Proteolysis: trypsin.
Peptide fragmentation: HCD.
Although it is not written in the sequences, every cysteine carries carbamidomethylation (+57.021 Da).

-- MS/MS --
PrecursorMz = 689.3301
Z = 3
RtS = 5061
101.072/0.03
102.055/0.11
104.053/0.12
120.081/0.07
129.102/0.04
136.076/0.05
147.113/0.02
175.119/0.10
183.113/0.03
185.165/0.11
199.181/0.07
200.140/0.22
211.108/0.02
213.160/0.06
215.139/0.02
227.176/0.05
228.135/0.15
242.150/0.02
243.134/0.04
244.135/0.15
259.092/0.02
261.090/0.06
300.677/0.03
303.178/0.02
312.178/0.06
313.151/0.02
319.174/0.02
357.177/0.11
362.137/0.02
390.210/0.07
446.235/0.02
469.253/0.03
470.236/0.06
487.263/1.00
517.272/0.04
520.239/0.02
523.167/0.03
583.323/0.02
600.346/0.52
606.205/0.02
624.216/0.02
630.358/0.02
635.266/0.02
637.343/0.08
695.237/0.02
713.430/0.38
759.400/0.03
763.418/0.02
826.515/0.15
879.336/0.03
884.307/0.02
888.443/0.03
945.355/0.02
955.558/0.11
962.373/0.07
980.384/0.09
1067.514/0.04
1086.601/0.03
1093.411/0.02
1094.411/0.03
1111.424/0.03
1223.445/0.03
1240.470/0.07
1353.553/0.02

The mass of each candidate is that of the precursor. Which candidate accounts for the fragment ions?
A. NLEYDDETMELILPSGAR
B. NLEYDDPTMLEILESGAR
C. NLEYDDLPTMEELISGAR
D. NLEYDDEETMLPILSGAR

Choose A, NLEYDDETMELILPSGAR. How many b and y ions does each candidate match? 20 for A, 7 for B, 7 for C and 12 for D.

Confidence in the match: high
Peak labels: 175.119 y1 +R, 303.178 y3 +GA, 390.210 y4 +S, 487.263 y5 +P, 244.135 y5++, 600.346 y6 +L, 300.677 y6++, 713.430 y7 +I, 826.515 y8 +L, 955.558 y9 +E, 1086.601 y10 +M, 228.135 b2 +NL, 357.177 b3 +E, 520.239 b4 +Y, 635.266 b5 +D, 879.336 b7 +DE, 980.384 b8 +T, 1111.424 b9 +M, 1240.470 b10 +E, 1353.553 b11 +L, 469.253 y5-H2O, 470.236 y5-NH3, 583.323 y6-NH3, 211.108 b2-NH3, 962.373 b8-H2O, 1093.411 b9-H2O, 1223.445 b10-NH3, 200.140 a2, 199.181 int LI-CO, 215.139 int LE-CO, 227.176 int LI, 243.134 int LE, 261.090 int ME, 313.151 int PSGA, 362.137 int ETM, 523.167 int EYDD, 102.055 Imm-E, 104.053 Imm-M, 136.076 Imm-Y, 1094.411 b9-H2O iso1